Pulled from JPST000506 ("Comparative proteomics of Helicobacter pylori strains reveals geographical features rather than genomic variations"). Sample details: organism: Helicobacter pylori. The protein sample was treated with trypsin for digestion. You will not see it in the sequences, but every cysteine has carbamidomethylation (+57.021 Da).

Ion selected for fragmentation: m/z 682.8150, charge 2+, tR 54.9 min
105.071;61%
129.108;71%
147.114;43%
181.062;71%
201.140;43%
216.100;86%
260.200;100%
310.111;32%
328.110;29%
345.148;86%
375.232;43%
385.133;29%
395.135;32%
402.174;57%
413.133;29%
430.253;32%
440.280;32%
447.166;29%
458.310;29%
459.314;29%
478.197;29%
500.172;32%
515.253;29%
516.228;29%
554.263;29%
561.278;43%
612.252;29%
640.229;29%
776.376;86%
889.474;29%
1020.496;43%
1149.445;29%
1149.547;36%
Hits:
* SQEMISQGEDIK - very strong
Mods: none
Chemical formula: C55H93N15O23S
Theoretical neutral mass: 1363.6289 Da
Precursor mass error: -9.9 ppm
Order not fixed by the main ion series: S1-Q2, S6-Q7, G8-D10
Ion assignments:
147.114  y1
216.100  b2
260.200  y2
328.110  b3-NH3
561.278  y5
776.376  y7
889.474  y8
1020.496  y9
1149.547  y10